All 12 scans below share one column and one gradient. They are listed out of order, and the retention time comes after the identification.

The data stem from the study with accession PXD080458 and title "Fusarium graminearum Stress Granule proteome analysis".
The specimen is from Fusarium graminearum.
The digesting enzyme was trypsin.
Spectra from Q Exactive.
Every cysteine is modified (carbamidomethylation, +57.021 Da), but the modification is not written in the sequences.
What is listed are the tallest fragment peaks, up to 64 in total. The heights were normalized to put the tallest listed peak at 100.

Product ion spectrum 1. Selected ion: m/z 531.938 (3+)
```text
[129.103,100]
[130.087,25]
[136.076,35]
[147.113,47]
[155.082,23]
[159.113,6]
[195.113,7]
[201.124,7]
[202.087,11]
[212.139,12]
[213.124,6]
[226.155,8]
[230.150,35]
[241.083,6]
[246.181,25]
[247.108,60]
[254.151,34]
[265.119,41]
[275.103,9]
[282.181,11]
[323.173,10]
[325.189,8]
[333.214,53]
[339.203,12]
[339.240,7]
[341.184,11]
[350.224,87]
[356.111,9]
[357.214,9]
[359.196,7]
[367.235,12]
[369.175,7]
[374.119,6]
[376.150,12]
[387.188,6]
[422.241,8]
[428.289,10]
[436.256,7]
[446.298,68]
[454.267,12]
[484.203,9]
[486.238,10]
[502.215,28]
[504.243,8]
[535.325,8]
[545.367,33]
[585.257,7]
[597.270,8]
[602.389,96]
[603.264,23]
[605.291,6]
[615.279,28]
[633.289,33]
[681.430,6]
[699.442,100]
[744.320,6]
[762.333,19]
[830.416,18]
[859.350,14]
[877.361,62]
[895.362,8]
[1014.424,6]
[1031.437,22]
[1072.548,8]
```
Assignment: EYTKEEDPGVLSVK
ID confidence: secure, 99%
Other candidates: none found
Marked peaks:
y1	147.11
y2	246.18
y3	333.21
y4	446.30
y5	545.37
y6	602.39
y7	699.44
y7²⁺	350.22
y10	1072.55
b7	895.36
y1-H2O	129.10
y1-NH3	130.09
y4-H2O	428.29
y7-H2O	681.43
b2-H2O	275.10
b3-H2O	376.15
b4-H2O	504.24
b5-H2O	633.29
b6-H2O	762.33
b7-H2O	877.36
b9-H2O	1031.44
a2	265.12
internal-PG	155.08
internal-LS	201.12
internal-TK-H2O	212.14
internal-TK	230.15
internal-PGV	254.15
internal-TKE-H2O	341.18
internal-EED-H2O	356.11
internal-GVLS	357.21
internal-TKE	359.20
internal-PGVL	367.24
internal-DPGV	369.18
internal-EED	374.12
internal-KEE	387.19
internal-PGVLS	454.27
internal-KEED	502.22
imm(Y)	136.08
Retention time: 29.1 min

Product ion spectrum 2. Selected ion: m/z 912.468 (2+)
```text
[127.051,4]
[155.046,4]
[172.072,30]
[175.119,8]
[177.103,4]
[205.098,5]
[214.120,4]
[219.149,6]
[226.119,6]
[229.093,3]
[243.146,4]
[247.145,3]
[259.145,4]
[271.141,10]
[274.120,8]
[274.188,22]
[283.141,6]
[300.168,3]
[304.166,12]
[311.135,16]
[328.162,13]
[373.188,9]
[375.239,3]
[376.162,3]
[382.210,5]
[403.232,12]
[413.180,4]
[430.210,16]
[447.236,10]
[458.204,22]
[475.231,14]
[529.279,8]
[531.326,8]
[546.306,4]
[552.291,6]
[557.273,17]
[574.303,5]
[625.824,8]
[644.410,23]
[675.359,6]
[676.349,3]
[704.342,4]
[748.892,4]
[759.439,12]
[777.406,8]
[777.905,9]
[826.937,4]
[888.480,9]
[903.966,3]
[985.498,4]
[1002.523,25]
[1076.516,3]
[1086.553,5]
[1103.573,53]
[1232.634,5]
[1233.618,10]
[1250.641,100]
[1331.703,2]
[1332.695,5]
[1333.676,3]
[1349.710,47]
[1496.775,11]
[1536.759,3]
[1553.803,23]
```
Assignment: GNVGFVFTNEDLKEVR
ID confidence: secure, 99%
Other candidates: none found
Marked peaks:
y1	175.12
y2	274.19
y3	403.23
y4	531.33
y5	644.41
y6	759.44
y7	888.48
y8	1002.52
y9	1103.57
y9²⁺	552.29
y10	1250.64
y10²⁺	625.82
y11	1349.71
y11²⁺	675.36
y12	1496.78
y12²⁺	748.89
y13	1553.80
y13²⁺	777.41
y14²⁺	826.94
b2	172.07
b3	271.14
b4	328.16
b5	475.23
b6	574.30
y8-NH3	985.50
y9-NH3	1086.55
y10-H2O	1232.63
y10-NH3	1233.62
y11-H2O	1331.70
y11-NH3	1332.70
b2-NH3	155.05
b4-NH3	311.14
b5-NH3	458.20
b6-NH3	557.27
b7-NH3	704.34
a3	243.15
a4	300.17
a5	447.24
a6	546.31
internal-GF-CO	177.10
internal-GF	205.10
internal-NV	214.12
internal-FV-CO	219.15
internal-FV	247.15
internal-VGF	304.17
y13²⁺ 13C	777.91
Retention time: 45.5 min

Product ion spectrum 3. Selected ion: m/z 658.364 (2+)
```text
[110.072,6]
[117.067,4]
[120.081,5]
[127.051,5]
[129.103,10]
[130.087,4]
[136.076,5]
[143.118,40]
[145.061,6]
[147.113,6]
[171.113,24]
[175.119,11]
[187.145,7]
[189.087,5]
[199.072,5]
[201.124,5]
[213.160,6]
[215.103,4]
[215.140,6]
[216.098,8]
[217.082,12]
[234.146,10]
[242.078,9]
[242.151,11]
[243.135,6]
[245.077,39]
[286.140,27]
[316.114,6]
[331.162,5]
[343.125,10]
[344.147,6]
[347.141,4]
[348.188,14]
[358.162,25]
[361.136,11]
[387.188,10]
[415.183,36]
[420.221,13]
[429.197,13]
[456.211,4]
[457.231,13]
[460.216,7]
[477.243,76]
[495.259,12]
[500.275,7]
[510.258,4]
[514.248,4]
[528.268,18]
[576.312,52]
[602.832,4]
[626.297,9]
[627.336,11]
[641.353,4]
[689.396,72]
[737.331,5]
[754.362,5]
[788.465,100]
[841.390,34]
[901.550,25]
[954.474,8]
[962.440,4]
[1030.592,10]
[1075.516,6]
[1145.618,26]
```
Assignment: AVDEIVLVGGSTR
ID confidence: secure, 99%
Other candidates: none found
Marked peaks:
y1	175.12
y4	420.22
y5	477.24
y6	576.31
y7	689.40
y8	788.47
y9	901.55
y10	1030.59
y11	1145.62
b2	171.11
b3	286.14
b4	415.18
b5	528.27
b6	627.34
y5-NH3	460.22
b5-H2O	510.26
a2	143.12
a4	387.19
a5	500.28
internal-GS-CO	117.07
internal-GS-H2O	127.05
internal-GS	145.06
internal-ST	189.09
internal-IV	213.16
internal-VD	215.10
internal-EI-CO	215.14
internal-DE-CO	217.08
internal-EI	243.14
internal-DE	245.08
internal-VDE	344.15
internal-DEI	358.16
internal-VDEI	457.23
Retention time: 41.0 min

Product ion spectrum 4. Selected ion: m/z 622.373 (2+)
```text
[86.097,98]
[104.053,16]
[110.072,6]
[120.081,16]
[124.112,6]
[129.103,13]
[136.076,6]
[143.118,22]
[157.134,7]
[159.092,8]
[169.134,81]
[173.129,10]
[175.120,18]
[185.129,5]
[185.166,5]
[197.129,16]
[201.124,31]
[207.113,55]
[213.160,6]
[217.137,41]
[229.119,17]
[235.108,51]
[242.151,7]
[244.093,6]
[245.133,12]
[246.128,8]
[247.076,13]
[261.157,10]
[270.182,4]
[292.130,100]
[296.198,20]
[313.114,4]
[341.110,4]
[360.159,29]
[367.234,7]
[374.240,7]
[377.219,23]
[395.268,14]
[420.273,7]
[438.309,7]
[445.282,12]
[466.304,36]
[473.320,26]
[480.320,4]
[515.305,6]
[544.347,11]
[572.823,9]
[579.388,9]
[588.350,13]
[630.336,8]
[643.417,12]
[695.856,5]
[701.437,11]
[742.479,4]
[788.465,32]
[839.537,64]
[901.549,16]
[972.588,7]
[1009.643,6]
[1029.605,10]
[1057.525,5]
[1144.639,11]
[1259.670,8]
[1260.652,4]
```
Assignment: SFGIPVVVAINK
ID confidence: secure, 99%
Other candidates: none found
Marked peaks:
y2	261.16
y3	374.24
y4	445.28
y5	544.35
y6	643.42
y7	742.48
y8	839.54
y8²⁺	420.27
y10	1009.64
b2	235.11
b3	292.13
y1-H2O	129.10
a2	207.11
internal-VVA	270.18
internal-PVV	296.20
internal-GIPV	367.23
internal-PVVV	395.27
internal-PVVVA	466.30
internal-PVVVAI	579.39
imm(L/I)	86.10
imm(F)	120.08
Likely also present: LMDLMDNGALSLDGLKR/3 at m/z 621.32, with y1 175.12, b2 245.13, b3 360.16, y4 473.32, y5 588.35, y6 701.44, y7 788.47, y8 901.55, y9 972.59, y10 1029.61
Retention time: 55.1 min

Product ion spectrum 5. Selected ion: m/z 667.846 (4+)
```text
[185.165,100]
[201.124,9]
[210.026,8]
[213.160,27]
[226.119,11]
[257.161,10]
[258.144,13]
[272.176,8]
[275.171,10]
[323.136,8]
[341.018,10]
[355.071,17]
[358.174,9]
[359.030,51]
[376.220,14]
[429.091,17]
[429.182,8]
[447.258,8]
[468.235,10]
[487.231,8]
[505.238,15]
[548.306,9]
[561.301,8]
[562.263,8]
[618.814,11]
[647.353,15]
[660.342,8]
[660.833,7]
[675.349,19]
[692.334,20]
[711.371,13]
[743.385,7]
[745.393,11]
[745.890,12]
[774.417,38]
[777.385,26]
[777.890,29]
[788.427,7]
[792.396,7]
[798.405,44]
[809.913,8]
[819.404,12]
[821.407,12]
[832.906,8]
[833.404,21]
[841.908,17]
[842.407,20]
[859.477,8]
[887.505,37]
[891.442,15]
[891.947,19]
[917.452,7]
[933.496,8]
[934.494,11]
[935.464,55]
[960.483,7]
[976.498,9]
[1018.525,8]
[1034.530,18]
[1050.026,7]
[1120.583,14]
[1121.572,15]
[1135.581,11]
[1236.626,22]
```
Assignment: VINDKFGIVEGLM(+15.99)TTVHSYTATQK
ID confidence: secure, 99%
Other candidates: none found
Marked peaks:
y2	275.17
y3	376.22
y4	447.26
y5	548.31
y6	711.37
y7	798.41
y8	935.46
y8²⁺	468.24
y9	1034.53
y10	1135.58
y11	1236.63
y11²⁺	618.81
y12²⁺	692.33
y14²⁺	777.39
y15²⁺	841.91
y16²⁺	891.44
y18²⁺	976.50
y19²⁺	1050.03
y22³⁺	819.40
b2	213.16
b7	774.42
b8	887.51
y2-H2O	257.16
y2-NH3	258.14
y8-H2O	917.45
y14-CH4SO²⁺	745.39
y15-CH4SO²⁺	809.91
y15-H2O²⁺	832.91
y15-NH3²⁺	833.40
a2	185.17
internal-TV	201.12
internal-NDK	358.17
internal-VHSY	487.23
internal-NDKF	505.24
y14-CH4SO²⁺ 13C	745.89
y14²⁺ 13C	777.89
y15²⁺ 13C	842.41
y16²⁺ 13C	891.95
Retention time: 51.3 min

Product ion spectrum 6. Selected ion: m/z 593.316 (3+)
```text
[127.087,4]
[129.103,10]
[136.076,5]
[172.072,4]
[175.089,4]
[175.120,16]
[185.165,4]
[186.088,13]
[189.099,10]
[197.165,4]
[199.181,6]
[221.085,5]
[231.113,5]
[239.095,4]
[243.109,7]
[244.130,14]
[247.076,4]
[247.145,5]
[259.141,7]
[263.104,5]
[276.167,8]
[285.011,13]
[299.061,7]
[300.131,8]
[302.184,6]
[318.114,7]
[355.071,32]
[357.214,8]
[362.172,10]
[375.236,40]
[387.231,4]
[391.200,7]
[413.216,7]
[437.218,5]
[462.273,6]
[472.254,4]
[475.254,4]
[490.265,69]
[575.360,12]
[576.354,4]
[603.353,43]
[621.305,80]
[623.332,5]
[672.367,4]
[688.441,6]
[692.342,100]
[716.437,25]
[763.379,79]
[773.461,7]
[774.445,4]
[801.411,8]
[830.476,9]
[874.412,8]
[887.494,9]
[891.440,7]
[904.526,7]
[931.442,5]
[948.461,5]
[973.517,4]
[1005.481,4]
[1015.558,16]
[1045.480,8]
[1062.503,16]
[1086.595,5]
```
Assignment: KDFVILGGGQAAMDVTR
ID confidence: secure, 99%
Other candidates: none found
Marked peaks:
y1	175.12
y2	276.17
y3	375.24
y5	621.31
y6	692.34
y7	763.38
y8	891.44
y9	948.46
y10	1005.48
y11	1062.50
b2	244.13
b3	391.20
b4	490.27
b5	603.35
b6	716.44
b7	773.46
b7²⁺	387.23
b8	830.48
b9	887.49
b10	1015.56
b11	1086.60
y2-NH3	259.14
y8-NH3	874.41
y8-H2O²⁺	437.22
y11-NH3	1045.48
b4-H2O	472.25
a4	462.27
a5	575.36
a6	688.44
internal-GGG	172.07
internal-GQ	186.09
internal-GGQ	243.11
internal-MD	247.08
internal-FV	247.15
internal-DF	263.10
internal-GGGQ	300.13
internal-AMD	318.11
internal-DFV	362.17
internal-DFVI	475.25
Retention time: 44.3 min

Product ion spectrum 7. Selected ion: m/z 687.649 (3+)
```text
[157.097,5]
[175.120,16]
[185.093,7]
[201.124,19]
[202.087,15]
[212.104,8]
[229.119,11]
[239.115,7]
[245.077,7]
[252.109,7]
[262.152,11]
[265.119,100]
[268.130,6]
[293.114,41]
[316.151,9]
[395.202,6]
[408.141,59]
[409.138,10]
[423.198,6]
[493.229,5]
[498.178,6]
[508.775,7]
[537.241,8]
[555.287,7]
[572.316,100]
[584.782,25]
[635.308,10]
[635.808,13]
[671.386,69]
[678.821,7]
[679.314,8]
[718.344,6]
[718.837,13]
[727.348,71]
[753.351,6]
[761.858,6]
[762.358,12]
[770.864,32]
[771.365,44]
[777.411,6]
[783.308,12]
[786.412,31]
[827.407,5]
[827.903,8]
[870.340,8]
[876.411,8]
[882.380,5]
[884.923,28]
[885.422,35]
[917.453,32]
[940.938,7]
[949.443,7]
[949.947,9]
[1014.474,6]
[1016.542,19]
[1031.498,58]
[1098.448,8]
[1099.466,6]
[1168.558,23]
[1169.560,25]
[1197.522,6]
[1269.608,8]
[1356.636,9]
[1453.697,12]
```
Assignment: YEDLSPSTHNMDVPNVSR
ID confidence: secure, 99%
Other candidates: none found
Marked peaks:
y1	175.12
y2	262.15
y5	572.32
y6	671.39
y7	786.41
y8	917.45
y9	1031.50
y10	1168.56
y10²⁺	584.78
y11	1269.61
y11²⁺	635.31
y12	1356.64
y12²⁺	678.82
y13	1453.70
y13²⁺	727.35
y14²⁺	770.86
y15²⁺	827.41
y16²⁺	884.92
y17²⁺	949.44
b2	293.11
b3	408.14
y5-NH3	555.29
y9-NH3	1014.47
y13-H2O²⁺	718.34
y13-NH3²⁺	718.84
y14-H2O²⁺	761.86
y14-NH3²⁺	762.36
y16-NH3²⁺	876.41
y17-NH3²⁺	940.94
a2	265.12
internal-SP-CO	157.10
internal-SP	185.09
internal-LS	201.12
internal-PN	212.10
internal-DL	229.12
internal-TH	239.12
internal-ED	245.08
internal-HN	252.11
internal-DLS	316.15
internal-PSTH	423.20
internal-HNMD	498.18
internal-PSTHN	537.24
y11²⁺ 13C	635.81
y14²⁺ 13C	771.37
y15²⁺ 13C	827.90
y16²⁺ 13C	885.42
y17²⁺ 13C	949.95
y10 13C	1169.56
Retention time: 34.5 min

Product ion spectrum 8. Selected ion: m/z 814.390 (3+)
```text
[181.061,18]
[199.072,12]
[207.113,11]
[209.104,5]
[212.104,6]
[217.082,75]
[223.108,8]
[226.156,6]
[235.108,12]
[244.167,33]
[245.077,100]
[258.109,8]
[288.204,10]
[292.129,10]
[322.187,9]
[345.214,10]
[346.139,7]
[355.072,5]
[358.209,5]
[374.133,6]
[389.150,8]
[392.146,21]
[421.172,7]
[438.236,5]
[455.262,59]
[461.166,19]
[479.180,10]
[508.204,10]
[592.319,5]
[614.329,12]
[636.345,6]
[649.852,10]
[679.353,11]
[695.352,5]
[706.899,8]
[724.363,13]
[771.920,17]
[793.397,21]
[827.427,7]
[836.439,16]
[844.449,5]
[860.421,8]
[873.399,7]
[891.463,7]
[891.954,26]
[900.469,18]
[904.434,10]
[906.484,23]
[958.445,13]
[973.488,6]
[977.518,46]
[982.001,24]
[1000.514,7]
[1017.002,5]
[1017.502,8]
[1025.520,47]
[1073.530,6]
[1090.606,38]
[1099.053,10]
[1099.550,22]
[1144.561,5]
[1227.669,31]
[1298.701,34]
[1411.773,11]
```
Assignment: DEFSYQEMIAHLALNSHPNPK
ID confidence: secure, 99%
Other candidates: none found
Marked peaks:
y2	244.17
y3	358.21
y4	455.26
y5	592.32
y6	679.35
y7	793.40
y8	906.48
y9	977.52
y10	1090.61
y11	1227.67
y11²⁺	614.33
y12	1298.70
y12²⁺	649.85
y13	1411.77
y14²⁺	771.92
y15²⁺	836.44
y16²⁺	900.47
y17²⁺	982.00
y18²⁺	1025.52
y19²⁺	1099.05
b2	245.08
b3	392.15
b4	479.18
y2-H2O	226.16
y4-NH3	438.24
y15-H2O²⁺	827.43
y16-H2O²⁺	891.46
y16-NH3²⁺	891.95
y17-NH3²⁺	973.49
y18-NH3²⁺	1017.00
b3-H2O	374.13
b4-H2O	461.17
b15-NH3²⁺	873.40
a2	217.08
internal-FS-CO	207.11
internal-AH	209.10
internal-PN	212.10
internal-FS	235.11
internal-QE	258.11
internal-YQ	292.13
internal-IAH	322.19
internal-QEM	389.15
internal-YQE	421.17
internal-SYQE	508.20
y18-NH3²⁺ 13C	1017.50
y19²⁺ 13C	1099.55
Retention time: 54.5 min

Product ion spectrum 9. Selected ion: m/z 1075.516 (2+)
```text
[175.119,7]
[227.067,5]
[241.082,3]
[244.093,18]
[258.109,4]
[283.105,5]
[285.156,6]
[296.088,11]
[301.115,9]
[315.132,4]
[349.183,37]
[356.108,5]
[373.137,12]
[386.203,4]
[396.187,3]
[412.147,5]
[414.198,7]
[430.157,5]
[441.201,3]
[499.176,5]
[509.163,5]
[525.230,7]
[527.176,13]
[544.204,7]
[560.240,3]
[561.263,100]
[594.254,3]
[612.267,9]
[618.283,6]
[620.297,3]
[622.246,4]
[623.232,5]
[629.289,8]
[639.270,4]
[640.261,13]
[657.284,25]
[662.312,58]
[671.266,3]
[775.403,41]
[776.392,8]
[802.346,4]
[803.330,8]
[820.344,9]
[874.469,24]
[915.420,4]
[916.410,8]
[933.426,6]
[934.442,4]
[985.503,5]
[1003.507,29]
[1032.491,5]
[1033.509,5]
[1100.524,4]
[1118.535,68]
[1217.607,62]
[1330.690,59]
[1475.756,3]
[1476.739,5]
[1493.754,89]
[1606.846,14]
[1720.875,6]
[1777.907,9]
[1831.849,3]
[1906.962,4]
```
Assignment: DQEGNIYLVDEVLTPDSSR
ID confidence: secure, 99%
Other candidates: none found
Marked peaks:
y1	175.12
y3	349.18
y5	561.26
y6	662.31
y7	775.40
y8	874.47
y9	1003.51
y10	1118.54
y11	1217.61
y12	1330.69
y13	1493.75
y14	1606.85
y15	1720.88
y16	1777.91
y17	1906.96
b2	244.09
b3	373.14
b4	430.16
b5	544.20
b6	657.28
b7	820.34
b8	933.43
b9	1032.49
y9-H2O	985.50
y10-H2O	1100.52
y13-H2O	1475.76
y13-NH3	1476.74
b2-NH3	227.07
b3-NH3	356.11
b4-H2O	412.15
b5-NH3	527.18
b6-H2O	639.27
b6-NH3	640.26
b7-H2O	802.35
b7-NH3	803.33
b8-H2O	915.42
b8-NH3	916.41
a6	629.29
internal-QE	258.11
internal-EGN-H2O	283.11
internal-GNI	285.16
internal-EGN	301.12
internal-QEG	315.13
internal-EGNI	414.20
Retention time: 56.2 min

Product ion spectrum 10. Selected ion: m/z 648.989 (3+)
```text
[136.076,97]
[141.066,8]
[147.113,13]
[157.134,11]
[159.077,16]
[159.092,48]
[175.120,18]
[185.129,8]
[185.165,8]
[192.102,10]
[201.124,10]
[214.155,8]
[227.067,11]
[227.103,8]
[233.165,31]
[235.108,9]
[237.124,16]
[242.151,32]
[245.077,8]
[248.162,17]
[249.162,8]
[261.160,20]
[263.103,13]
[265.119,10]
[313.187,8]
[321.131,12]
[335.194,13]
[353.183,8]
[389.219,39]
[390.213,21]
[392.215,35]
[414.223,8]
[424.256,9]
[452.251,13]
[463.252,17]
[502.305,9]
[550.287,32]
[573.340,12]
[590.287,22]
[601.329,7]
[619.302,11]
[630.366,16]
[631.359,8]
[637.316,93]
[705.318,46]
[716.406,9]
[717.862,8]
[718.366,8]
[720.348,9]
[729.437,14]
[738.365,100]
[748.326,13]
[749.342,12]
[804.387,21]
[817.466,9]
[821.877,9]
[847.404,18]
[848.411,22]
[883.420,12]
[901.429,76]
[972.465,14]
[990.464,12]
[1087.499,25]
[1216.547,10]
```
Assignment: FLQLAGVEDAYTSSAGSTK
ID confidence: secure, 99%
Other candidates: none found
Marked peaks:
y1	147.11
y2	248.16
y3	335.19
y4	392.22
y5	463.25
y6	550.29
y7	637.32
y8	738.37
y9	901.43
y10	972.47
y11	1087.50
y12	1216.55
b2	261.16
b3	389.22
b4	502.31
b5	573.34
b6	630.37
b7	729.44
y7-H2O	619.30
y8-H2O	720.35
y9-H2O	883.42
a2	233.17
internal-SA-H2O	141.07
internal-LA-CO	157.13
internal-SA	159.08
internal-LA	185.13
internal-LQ-CO	214.16
internal-ED-H2O	227.07
internal-AY	235.11
internal-YT-CO	237.12
internal-LQ	242.15
internal-ED	245.08
internal-YT	265.12
internal-QLA	313.19
imm(Y)	136.08
Retention time: 44.6 min

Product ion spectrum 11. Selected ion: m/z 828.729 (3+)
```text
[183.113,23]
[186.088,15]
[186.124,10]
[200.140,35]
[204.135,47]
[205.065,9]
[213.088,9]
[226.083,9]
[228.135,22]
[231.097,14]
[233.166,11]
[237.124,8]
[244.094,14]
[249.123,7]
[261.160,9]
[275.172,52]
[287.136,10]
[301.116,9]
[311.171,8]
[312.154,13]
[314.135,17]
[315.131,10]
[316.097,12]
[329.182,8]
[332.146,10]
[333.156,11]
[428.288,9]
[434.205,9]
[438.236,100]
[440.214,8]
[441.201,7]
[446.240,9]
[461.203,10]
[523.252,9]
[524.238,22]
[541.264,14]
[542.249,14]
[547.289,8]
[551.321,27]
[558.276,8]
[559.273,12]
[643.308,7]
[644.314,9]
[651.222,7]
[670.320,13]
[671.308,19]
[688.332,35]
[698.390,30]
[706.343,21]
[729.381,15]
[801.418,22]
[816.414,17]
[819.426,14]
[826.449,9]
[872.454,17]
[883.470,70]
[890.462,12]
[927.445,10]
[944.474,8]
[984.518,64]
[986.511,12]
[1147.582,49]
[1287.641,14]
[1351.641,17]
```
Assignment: QVTETFIANEGM(+15.99)YTGQFIYAGK
ID confidence: secure, 99%
Other candidates: none found
Marked peaks:
y2	204.14
y3	275.17
y4	438.24
y5	551.32
y6	698.39
y7	826.45
y8	883.47
y9	984.52
y10	1147.58
y12	1351.64
b2	228.14
b3	329.18
b5	559.27
b6	706.34
b7	819.43
b8	890.46
y2-H2O	186.12
y12-CH4SO	1287.64
b3-H2O	311.17
b3-NH3	312.15
b4-H2O	440.21
b4-NH3	441.20
b5-H2O	541.26
b5-NH3	542.25
b6-H2O	688.33
b7-H2O	801.42
b8-H2O	872.45
a2	200.14
internal-AN	186.09
internal-GM(+15.99)	205.07
internal-TE-H2O	213.09
internal-NE-H2O	226.08
internal-TE	231.10
internal-FI-CO	233.17
internal-NE	244.09
internal-TF	249.12
internal-FI	261.16
internal-TGQ	287.14
internal-NEG	301.12
internal-TET-H2O	314.14
internal-ANE	315.13
internal-TET	332.15
internal-GQF	333.16
internal-TGQF	434.21
internal-FIAN	446.24
Likely also present: LNTGQEIPAVGLGTWQSPAGEVEK/3 at m/z 827.76, with b6 643.31, y7 729.38, y8 816.41, y9 944.47
Retention time: 51.5 min

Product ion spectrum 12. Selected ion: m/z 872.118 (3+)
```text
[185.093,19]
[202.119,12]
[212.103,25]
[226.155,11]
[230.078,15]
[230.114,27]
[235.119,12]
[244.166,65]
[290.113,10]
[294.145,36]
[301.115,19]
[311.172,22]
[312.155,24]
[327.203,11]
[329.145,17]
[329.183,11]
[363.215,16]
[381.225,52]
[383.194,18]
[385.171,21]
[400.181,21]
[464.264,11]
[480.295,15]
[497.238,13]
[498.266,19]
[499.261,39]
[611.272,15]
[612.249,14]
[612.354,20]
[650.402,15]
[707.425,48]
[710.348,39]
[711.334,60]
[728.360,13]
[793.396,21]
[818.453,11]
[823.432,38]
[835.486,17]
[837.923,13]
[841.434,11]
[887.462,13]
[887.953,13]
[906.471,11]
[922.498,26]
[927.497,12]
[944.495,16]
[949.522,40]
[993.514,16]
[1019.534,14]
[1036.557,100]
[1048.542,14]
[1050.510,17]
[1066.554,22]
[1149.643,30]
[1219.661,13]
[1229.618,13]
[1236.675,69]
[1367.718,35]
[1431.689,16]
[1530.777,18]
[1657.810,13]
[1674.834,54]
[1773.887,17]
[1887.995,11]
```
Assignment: QTVADNVLVGSYMSLSNQGGLVHPK
ID confidence: secure, 99%
Other candidates: none found
Marked peaks:
y2	244.17
y3	381.23
y4	480.30
y6	650.40
y7	707.43
y8	835.49
y9	949.52
y10	1036.56
y11	1149.64
y12	1236.68
y13	1367.72
y14	1530.78
y16	1674.83
y16²⁺	837.92
y17	1773.89
y17²⁺	887.46
b2	230.11
b3	329.18
b7	728.36
b8	841.43
y2-H2O	226.16
y3-H2O	363.22
y8-NH3	818.45
y10-NH3	1019.53
y12-NH3	1219.66
y16-NH3	1657.81
b2-H2O	212.10
b3-H2O	311.17
b3-NH3	312.16
b4-NH3	383.19
b5-H2O	497.24
b6-H2O	611.27
b7-H2O	710.35
b7-NH3	711.33
b8-H2O	823.43
b9-H2O	922.50
b11-H2O	1066.55
b12-H2O	1229.62
a2	202.12
internal-DN	230.08
internal-HP	235.12
internal-ADN	301.12
internal-NVL	327.20
internal-DNV	329.15
internal-VADN	400.18
Retention time: 53.6 min